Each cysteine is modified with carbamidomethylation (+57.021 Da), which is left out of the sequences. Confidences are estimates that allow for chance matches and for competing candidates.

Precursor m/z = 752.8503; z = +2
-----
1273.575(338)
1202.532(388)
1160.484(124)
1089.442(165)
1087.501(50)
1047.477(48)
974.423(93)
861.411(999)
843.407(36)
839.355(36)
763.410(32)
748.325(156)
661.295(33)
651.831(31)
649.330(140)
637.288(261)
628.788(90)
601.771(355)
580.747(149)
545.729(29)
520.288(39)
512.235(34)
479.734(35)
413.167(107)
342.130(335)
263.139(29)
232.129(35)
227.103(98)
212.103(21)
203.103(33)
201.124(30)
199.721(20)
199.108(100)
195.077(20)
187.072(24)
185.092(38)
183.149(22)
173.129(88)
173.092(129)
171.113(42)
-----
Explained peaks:
| m/z | ion |
|---|---|
| 232.129 | y3 |
| 201.124 | b2 |
| 520.288 | b4 |
| 649.330 | b5 |
| 861.411 | b7 |
| 479.734 | b8^2 |
| 1087.501 | b9 |
| 1202.532 | b10 |
| 601.771 | b10^2 |
| 1273.575 | b11 |
| 637.288 | b11^2 |
| 843.407 | b7-H2O |
| 173.129 | a2 |
| 171.113 | internal AV |
| 187.072 | internal DA |
| 199.108 | internal EP-CO |
| 227.103 | internal EP |
| 342.130 | internal EPD |
| 413.167 | internal PEDA |
| 512.235 | internal PEDAV |
Leading candidate: LSYREPDPEDAVGG, probability 0.99
Chemical formula: C64H97N17O25
Calculated monoisotopic mass: 1503.6842 Da
Share of listed intensity explained: 73%
Bonds covered: 8 of 13
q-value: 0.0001
Protein: Lymphocyte-specific protein 1 (Lsp1, P19973)
Position in protein: 138-151
Measured neutral mass: 1503.686 Da
Order not fixed by the main ion series: L1-S2, Y3-R4, P6-D7, V12-G14

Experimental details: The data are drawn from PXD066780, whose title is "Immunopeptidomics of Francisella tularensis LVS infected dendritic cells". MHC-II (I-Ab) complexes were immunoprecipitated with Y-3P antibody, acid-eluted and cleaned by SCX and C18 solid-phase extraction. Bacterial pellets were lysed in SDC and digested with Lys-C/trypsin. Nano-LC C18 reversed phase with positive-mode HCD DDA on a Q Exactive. Sample preparation did not include digestion with a protease. The peptides were measured on Q Exactive.